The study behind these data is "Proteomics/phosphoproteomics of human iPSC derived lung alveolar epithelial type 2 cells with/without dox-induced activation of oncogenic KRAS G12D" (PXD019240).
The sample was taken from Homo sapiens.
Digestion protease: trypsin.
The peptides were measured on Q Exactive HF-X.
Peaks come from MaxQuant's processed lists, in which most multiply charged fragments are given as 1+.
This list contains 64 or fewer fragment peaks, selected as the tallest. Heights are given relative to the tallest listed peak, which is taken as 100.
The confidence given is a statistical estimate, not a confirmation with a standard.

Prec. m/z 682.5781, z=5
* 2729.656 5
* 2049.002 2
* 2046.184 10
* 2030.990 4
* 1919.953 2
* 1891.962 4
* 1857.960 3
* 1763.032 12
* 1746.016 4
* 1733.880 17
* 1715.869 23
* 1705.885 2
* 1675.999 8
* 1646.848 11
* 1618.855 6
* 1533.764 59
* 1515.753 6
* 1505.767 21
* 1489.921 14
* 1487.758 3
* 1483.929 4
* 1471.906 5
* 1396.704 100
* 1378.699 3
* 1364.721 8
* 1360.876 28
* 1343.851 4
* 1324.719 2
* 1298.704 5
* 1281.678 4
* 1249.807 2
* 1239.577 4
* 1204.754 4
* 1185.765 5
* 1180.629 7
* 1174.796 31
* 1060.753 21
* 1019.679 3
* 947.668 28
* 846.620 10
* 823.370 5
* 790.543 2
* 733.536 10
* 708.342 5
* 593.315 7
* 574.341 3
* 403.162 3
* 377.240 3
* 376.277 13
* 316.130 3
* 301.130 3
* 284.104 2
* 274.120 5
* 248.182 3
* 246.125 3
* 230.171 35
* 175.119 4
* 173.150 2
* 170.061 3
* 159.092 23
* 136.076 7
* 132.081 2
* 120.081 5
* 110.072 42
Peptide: [+229.1629]-FTDDDK[+229.1629]TDHLSWEWNLTIK[+229.1629]K[+229.1629]
Est. probability: 99%
Close rivals: nothing close
Chemical formula: C145[13C]16H246N32[15N]4O44; Mass error: +0.1 ppm; Matched intensity: 88%; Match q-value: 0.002; Protein match: Rho GDP-dissociation inhibitor 1 (ARHGDIA, P52565); Location: 181-200; Protein's organism: Homo sapiens; Precursor neutral mass: 3407.854 Da; Stretches of unproven order: T2-D3
Identified fragments: 110.072: immonium H, 120.081: immonium F, 159.092: immonium W, 230.171: cleaved tag, 246.125: internal-SW-CO, 274.120: internal-SW, 301.130: internal-WN, 316.130: internal-WE, 376.277: y1, 377.240: b1, 403.162: internal-SWE, 574.341: internal-DK[+229.1629]T, 593.315: b3, 708.342: b4, 733.536: y2, 823.370: b5, 846.620: y3, 947.668: y4, 1060.753: y5, 1174.796: y6, 1180.629: b6, 1281.678: b7, 1343.851: y7-NH3, 1360.876: y7, 1378.699: b8-H2O, 1396.704: b8, 1471.906: y8-H2O, 1489.921: y8, 1505.767: a9, 1515.753: b9-H2O, 1533.764: b9, 1618.855: a10, 1646.848: b10, 1675.999: y9, 1705.885: a11, 1715.869: b11-H2O, 1733.880: b11, 1746.016: y10-NH3, 1763.032: y10, 1891.962: a12, 1919.953: b12, 2030.990: b13-H2O, 2049.002: b13